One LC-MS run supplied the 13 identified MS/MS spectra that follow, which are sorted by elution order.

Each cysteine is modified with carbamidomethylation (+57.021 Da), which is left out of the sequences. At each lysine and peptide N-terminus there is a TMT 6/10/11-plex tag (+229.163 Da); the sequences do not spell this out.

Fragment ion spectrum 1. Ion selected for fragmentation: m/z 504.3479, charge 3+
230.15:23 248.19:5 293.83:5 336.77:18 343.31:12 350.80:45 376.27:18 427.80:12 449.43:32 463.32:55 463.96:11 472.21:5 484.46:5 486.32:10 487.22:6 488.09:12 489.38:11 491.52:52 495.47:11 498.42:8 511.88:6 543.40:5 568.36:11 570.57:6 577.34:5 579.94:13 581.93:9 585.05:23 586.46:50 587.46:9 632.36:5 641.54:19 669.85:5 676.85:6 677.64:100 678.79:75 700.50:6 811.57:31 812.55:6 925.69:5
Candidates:
1) LKPGAPLK [fairly high, 85%]
Chemical formula: C63[13C]12H130N13[15N]3O15
Bonds covered: 6 of 7
Measured neutral mass: 1510.022 Da
Order taken from the database: P3-G4
Matched peaks: y3 2+ 293.83 | b1 343.31 | b2 2+ 350.80 | y1 376.27 | b4 2+ 427.80 | b5 2+ 463.32 | y2 489.38 | prec-H2O 3+ 498.42 | b6 2+ 511.88 | b7 2+ or y3-H2O 568.36 | y7 2+ 585.05 | y3 586.46 | y3 isotope 587.46 | b2 700.50 | y6 811.57 | y6 isotope 812.55 | b5 925.69

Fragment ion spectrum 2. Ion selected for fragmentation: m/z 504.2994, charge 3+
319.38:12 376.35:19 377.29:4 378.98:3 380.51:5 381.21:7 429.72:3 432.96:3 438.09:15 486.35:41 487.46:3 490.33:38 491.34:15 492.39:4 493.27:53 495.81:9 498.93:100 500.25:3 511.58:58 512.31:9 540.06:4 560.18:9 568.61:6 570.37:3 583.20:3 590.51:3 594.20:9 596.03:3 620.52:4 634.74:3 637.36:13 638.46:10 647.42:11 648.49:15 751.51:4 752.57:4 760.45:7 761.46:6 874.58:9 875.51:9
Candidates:
1) NRFLNFNK [fairly high, 95%]
Chemical formula: C64[13C]8H113N17[15N]2O16
Bonds covered: 5 of 7
Organism: Homo sapiens
Measured neutral mass: 1509.876 Da
Order taken from the database: N1-R2, N7-K8
Matched peaks: y3 2+ 319.38 | y1 or y4 2+ 376.35 | y5 2+ 432.96 | b5 2+ 438.09 | y2 490.33 | y2 isotope 491.34 | b2 500.25 | b6 2+ 511.58 | y3 637.36 | b3 647.42 | y4 751.51 | b4 760.45 | b5 874.58

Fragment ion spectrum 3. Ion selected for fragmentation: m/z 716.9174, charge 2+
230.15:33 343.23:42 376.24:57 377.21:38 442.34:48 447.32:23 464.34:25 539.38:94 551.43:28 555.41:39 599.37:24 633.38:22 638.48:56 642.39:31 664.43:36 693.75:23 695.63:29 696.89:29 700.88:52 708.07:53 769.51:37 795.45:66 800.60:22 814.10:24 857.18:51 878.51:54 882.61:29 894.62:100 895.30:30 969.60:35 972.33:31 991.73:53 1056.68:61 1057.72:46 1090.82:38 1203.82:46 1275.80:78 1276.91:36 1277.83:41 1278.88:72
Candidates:
1) FSSLMVYK [high, 99%]
Chemical formula: C62[13C]8H111N11[15N]2O16S
Bonds covered: 7 of 7
Organism: Homo sapiens
Measured neutral mass: 1431.820 Da
Order taken from the database: none
Matched peaks: y1 376.24 | b2-NH3 447.32 | b2 464.34 | y2 539.38 | b3 551.43 | y3 638.48 | b4 664.43 | prec-H2O 2+ 708.07 | y4 769.51 | b5 795.45 | y5 882.61 | b6 894.62 | y6 969.60 | y7 1056.68 | y7 isotope 1057.72

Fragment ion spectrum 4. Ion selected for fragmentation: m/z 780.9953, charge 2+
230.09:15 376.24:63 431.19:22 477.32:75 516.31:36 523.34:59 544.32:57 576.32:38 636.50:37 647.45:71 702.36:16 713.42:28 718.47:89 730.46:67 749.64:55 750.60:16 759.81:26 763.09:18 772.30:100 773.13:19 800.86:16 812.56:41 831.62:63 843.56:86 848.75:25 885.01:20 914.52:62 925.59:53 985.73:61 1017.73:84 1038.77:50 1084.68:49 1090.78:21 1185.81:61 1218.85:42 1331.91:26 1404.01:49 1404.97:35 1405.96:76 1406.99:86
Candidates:
1) LQNQVLLFK [high, 99%]
Chemical formula: C68[13C]8H127N15[15N]2O17
Bonds covered: 7 of 8
Organism: Homo sapiens
Measured neutral mass: 1559.976 Da
Order taken from the database: N3-Q4
Matched peaks: y1 376.24 | y2 523.34 | y3 636.50 | b4 713.42 | y4 749.64 | y4 isotope 750.60 | prec-H2O 2+ 772.30 | b5 812.56 | y5 848.75 | b6 925.59 | b7 1038.77 | y7 1090.78 | b8 1185.81 | y8 1218.85

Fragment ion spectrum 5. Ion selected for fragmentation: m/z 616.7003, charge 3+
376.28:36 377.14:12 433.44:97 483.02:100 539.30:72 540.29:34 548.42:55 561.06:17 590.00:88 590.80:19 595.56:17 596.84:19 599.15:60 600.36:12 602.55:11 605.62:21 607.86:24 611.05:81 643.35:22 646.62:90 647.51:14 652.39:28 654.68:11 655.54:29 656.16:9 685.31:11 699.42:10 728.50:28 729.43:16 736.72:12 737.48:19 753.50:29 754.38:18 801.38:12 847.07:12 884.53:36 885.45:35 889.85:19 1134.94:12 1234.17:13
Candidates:
1) LSNLAHVMTLYK [high, 99%]
Chemical formula: C79[13C]8H144N18[15N]2O21S
Bonds covered: 8 of 11
Organism: Homo sapiens
Measured neutral mass: 1847.079 Da
Order taken from the database: L1-L4
Matched peaks: y1 376.28 | y1 isotope 377.14 | b6 2+ 433.44 | b7 2+ 483.02 | y2 539.30 | y2 isotope 540.29 | b8 2+ 548.42 | y7 2+ 561.06 | b9-H2O 2+ 590.00 | y8 2+ 596.84 | b9 2+ 599.15 | prec-H2O 3+ 611.05 | b10-H2O 2+ 646.62 | y3 652.39 | b10 2+ 655.54 | b5 728.50 | b5 isotope 729.43 | y4 753.50 | y4 isotope 754.38 | y5 884.53

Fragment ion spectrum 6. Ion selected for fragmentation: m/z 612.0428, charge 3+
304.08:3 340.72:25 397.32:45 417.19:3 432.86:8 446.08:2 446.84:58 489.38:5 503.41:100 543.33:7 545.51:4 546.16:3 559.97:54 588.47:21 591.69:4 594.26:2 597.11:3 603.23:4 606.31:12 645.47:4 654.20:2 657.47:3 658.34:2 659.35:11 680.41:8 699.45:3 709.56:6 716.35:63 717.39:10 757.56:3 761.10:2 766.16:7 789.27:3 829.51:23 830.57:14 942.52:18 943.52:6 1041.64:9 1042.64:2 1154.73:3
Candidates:
1) SLLHLVLLGNQIER [high, 99%]
Chemical formula: C80[13C]4H145N22[15N]O22
Bonds covered: 10 of 13
Organism: Homo sapiens
Measured neutral mass: 1833.107 Da
Order taken from the database: S1-L3, E13-R14
Matched peaks: y2 304.08 | b4 2+ 340.72 | b5 2+ 397.32 | y3 417.19 | b6 2+ 446.84 | b7 2+ 503.41 | b3 543.33 | b8 2+ 559.97 | b9 2+ 588.47 | prec-H2O 3+ 606.31 | b10 2+ 645.47 | y5 659.35 | b4 680.41 | b11 2+ 709.56 | y6 716.35 | y6 isotope 717.39 | b12 2+ 766.16 | y7 829.51 | y8 942.52 | y8 isotope 943.52 | y9 1041.64 | y9 isotope 1042.64 | y10 1154.73

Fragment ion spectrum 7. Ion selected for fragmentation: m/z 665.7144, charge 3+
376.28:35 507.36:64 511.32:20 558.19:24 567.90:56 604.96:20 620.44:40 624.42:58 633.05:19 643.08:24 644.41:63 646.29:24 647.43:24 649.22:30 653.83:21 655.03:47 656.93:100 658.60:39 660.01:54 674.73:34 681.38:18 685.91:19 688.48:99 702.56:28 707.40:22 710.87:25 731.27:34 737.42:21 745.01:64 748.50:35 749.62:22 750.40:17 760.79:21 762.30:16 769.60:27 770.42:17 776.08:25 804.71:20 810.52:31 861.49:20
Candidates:
1) REAFCQLLQLMK [high, 99%]
Chemical formula: C83[13C]8H153N21[15N]2O22S2
Bonds covered: 6 of 11
Organism: Homo sapiens
Measured neutral mass: 1994.121 Da
Order taken from the database: R1-Q6
Matched peaks: y1 376.28 | y2 507.36 | b6 2+ 511.32 | b7 2+ 567.90 | y3 620.44 | b8 2+ 624.42 | prec-H2O 3+ 660.01 | b9 2+ 688.48 | b10 2+ 745.01 | y4 748.50 | b11 2+ 810.52 | y5 861.49

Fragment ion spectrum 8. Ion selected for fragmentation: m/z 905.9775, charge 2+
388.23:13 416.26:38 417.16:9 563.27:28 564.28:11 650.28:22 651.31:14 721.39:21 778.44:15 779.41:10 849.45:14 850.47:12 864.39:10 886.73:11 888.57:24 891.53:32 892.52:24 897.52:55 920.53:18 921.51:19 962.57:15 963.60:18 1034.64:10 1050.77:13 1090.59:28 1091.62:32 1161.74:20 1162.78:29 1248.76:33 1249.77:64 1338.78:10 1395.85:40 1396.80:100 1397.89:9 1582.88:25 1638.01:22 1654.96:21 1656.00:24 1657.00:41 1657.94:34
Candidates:
1) WFSAGLASNSSWLR [high, 99%]
Chemical formula: C81[13C]4H124N21[15N]O22
Bonds covered: 7 of 13
Organism: Homo sapiens
Measured neutral mass: 1809.940 Da
Order taken from the database: S8-R14
Matched peaks: a1 388.23 | b1 416.26 | b1 isotope 417.16 | b2 563.27 | b2 isotope 564.28 | b3 650.28 | b4 721.39 | b5 778.44 | y7 849.45 | b6 891.53 | y8 920.53 | b7 962.57 | y10 1090.59 | y11 1161.74 | y12 1248.76 | y13 1395.85

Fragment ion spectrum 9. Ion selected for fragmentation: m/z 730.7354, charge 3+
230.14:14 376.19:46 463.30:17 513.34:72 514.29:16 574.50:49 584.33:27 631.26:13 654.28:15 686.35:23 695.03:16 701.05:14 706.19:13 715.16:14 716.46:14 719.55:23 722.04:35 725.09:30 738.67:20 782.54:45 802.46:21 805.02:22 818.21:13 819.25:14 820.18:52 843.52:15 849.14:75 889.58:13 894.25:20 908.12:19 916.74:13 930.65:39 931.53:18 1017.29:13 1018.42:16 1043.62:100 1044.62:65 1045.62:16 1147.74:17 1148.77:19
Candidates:
1) TYCYLLPTFAFAHK [high, 99%]
Chemical formula: C100[13C]8H158N20[15N]2O24S
Bonds covered: 9 of 13
Organism: Homo sapiens
Measured neutral mass: 2189.184 Da
Order taken from the database: Y4-L5, P7-F9, A10-F11
Matched peaks: y1 376.19 | y2 513.34 | y2 isotope 514.29 | y8 2+ 574.50 | y3 584.33 | y9 2+ 631.26 | b3 654.28 | b9 2+ 695.03 | prec-H2O 3+ 725.09 | y5 802.46 | y12 2+ 849.14 | b13 2+ 908.12 | y13 2+ 930.65 | b6 1043.62 | b6 isotope 1044.62 | y8 1147.74

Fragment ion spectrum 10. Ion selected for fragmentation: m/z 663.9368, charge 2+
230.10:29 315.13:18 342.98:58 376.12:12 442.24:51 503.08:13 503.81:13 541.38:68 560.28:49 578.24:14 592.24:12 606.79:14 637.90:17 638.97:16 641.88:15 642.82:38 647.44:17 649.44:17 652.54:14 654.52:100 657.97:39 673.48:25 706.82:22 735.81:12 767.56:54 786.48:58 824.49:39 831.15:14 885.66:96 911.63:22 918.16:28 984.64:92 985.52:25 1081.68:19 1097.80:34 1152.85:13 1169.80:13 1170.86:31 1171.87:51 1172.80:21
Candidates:
1) LVVLIGSLGAR [high, 99%]
Chemical formula: C58[13C]4H112N15[15N]O15
Bonds covered: 9 of 10
Organism: Homo sapiens
Measured neutral mass: 1325.859 Da
Order taken from the database: L8-G9
Matched peaks: a1 315.13 | b2 442.24 | b3 541.38 | y6 560.28 | b4 654.52 | y7 673.48 | b5 767.56 | y8 786.48 | b6 824.49 | y9 885.66 | b7 911.63 | y10 984.64 | y10 isotope 985.52 | b9 1081.68 | b10 1152.85

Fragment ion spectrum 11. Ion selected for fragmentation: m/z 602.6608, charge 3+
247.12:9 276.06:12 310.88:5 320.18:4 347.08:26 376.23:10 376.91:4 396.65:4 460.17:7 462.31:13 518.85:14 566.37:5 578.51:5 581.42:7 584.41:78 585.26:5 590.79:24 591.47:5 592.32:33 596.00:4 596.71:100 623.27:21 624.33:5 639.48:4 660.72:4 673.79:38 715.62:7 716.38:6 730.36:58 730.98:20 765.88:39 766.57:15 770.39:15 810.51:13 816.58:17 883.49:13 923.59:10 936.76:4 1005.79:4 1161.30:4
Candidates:
1) TFSSSALLM(ox)YLATR [high, 99%]
Chemical formula: C78[13C]4H133N18[15N]O24S
Bonds covered: 8 of 13
Organism: Homo sapiens
Measured neutral mass: 1804.961 Da
Order taken from the database: T1-A6
Matched peaks: y2 276.06 | y3 347.08 | b7 2+ 462.31 | b8 2+ 518.85 | b9 2+ 592.32 | prec-H2O 3+ 596.71 | y5 623.27 | b10 2+ 673.79 | b11 2+ 730.36 | b12 2+ 765.88 | y6 770.39 | b6 810.51 | b13 2+ 816.58 | y7 883.49 | b7 923.59

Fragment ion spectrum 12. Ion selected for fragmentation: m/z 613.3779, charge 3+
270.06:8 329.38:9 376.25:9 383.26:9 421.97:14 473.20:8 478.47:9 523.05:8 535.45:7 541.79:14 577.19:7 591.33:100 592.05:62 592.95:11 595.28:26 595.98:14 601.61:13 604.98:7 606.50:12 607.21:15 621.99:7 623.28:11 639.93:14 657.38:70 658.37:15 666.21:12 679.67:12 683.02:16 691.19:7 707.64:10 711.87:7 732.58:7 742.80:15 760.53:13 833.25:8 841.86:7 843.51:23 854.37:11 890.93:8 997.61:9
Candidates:
1) TLPPPFSLVPSPK [fairly high, 90%]
Chemical formula: C83[13C]8H146N16[15N]2O21
Bonds covered: 5 of 12
Organism: Homo sapiens
Measured neutral mass: 1837.112 Da
Order taken from the database: T1-L8
Matched peaks: y4 2+ 329.38 | y1 376.25 | y2 473.20 | b8 2+ 541.79 | b9 2+ 591.33 | b10 2+ 639.93 | y4 657.38 | y4 isotope 658.37

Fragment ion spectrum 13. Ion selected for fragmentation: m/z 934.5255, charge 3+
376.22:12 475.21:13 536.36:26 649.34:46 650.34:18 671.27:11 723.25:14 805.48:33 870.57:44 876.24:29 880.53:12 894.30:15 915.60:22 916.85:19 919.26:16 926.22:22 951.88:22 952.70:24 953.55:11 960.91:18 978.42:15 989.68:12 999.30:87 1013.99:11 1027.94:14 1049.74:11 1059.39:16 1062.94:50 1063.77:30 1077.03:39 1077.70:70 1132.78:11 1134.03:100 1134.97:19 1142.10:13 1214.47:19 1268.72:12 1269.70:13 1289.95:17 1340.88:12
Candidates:
1) HLVGLTVIPDSTAGCVFGVICK [fairly high, 90%]
Chemical formula: C120[13C]8H211N29[15N]2O34S2
Bonds covered: 9 of 21
Organism: Homo sapiens
Measured neutral mass: 2800.555 Da
Order taken from the database: H1-I8, P9-A13, G14-C15
Matched peaks: y1 376.22 | y2 536.36 | y3 649.34 | y3 isotope 650.34 | b12-H2O 2+ 723.25 | y5 805.48 | y14 2+ 870.57 | b15 2+ 876.24 | y6 952.70 | y6 isotope 953.55 | b17 2+ 999.30 | b18 2+ 1027.94 | b8 1062.94 | b8 isotope 1063.77 | b19 2+ 1077.03 | b20 2+ 1134.03 | y9 1268.72

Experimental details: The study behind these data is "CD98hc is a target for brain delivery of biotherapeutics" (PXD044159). Sample source (organism): Homo sapiens. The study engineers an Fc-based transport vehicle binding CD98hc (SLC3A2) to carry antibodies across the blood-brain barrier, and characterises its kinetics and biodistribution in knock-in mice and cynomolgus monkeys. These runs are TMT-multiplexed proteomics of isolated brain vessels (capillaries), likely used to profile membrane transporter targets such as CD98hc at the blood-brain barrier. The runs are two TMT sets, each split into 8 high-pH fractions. Proteins were proteolysed with trypsin. The instrument in this experiment was Orbitrap Fusion; ions were fragmented by CID. Expect fragment mass errors of up to 0.5 m/z.